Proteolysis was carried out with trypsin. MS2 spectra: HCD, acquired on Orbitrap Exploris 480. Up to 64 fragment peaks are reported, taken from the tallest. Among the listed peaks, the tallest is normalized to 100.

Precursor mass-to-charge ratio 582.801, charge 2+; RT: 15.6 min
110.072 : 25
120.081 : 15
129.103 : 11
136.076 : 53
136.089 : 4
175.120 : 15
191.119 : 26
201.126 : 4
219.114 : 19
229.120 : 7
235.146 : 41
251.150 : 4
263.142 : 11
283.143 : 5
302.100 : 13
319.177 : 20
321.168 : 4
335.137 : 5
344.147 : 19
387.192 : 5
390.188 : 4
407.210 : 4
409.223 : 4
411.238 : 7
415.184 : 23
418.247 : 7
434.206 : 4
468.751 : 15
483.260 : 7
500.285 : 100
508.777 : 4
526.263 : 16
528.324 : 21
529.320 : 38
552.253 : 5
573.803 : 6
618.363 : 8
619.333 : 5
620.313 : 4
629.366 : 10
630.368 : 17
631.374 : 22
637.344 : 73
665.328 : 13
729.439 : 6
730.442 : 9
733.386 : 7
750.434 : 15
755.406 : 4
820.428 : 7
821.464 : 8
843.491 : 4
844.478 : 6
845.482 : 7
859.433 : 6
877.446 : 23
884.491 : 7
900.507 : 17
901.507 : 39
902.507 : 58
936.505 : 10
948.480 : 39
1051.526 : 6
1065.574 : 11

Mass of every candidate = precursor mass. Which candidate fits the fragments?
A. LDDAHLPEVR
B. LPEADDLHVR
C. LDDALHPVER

Answer: C
Tally of matched b and y ions: 13 for A, 3 for B and 15 for C.

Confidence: 0.90
Identified fragments: Imm-H (110.07), y1 (175.12), a2 (201.13), b2 (229.12), LH internal (251.15), DDA internal (302.10), y5++ (319.18), b3 (344.15), a4 (387.19), y7++ (411.24), b4 (415.18), y8++ (468.75), y4-NH3 (483.26), y4 (500.29), y9++ (526.26), precursor-H2O++ (573.80), y5-H2O (619.33), y5-NH3 (620.31), y5 (637.34), b6 (665.33), y6 (750.43), y7 (821.46), y8 (936.51), y9 (1051.53)